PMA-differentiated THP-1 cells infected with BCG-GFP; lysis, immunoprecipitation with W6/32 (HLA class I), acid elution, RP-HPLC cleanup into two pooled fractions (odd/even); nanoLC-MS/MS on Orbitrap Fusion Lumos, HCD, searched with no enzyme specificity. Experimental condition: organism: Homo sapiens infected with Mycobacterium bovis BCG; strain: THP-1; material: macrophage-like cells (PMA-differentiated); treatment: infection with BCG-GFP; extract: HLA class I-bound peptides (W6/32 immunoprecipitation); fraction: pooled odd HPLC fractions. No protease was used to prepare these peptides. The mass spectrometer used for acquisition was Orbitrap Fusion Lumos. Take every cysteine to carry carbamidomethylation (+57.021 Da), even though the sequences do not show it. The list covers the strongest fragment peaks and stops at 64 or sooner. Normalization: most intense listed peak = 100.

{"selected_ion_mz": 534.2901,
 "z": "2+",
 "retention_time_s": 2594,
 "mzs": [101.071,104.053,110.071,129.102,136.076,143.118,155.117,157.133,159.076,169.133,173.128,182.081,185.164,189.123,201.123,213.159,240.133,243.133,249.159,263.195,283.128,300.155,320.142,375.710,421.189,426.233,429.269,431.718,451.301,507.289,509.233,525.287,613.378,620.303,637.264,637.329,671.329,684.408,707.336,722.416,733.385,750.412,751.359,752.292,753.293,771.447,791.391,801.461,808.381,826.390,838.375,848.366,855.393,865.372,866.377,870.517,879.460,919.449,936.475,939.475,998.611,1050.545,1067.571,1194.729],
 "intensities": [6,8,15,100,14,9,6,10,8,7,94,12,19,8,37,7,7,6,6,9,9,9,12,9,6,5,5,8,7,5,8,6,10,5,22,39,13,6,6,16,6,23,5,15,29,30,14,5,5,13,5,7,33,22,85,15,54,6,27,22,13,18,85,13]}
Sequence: KLEEHLEGI (99%)
Modified residues: none; Error: -0.2 ppm; Explained intensity: 32%; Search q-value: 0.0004; Protein match: Protein S100-A12 (S100A12, P80511); Order not shown by the fragments: E3-H5
Labelled peaks: y2 189.123; y7 826.390; y8 939.475; b5 637.329; b6 750.412; b6++ 375.710; b7 879.460; b8 936.475; y3-H2O 300.155; y7-H2O 808.381; b5-NH3 620.303; b6-NH3 733.385; b7-NH3++ 431.718; b8-NH3 919.449; a6 722.416; precursor-H2O++ 525.287; precursor 1067.571; int. LEEH 509.233; Imm-H 110.071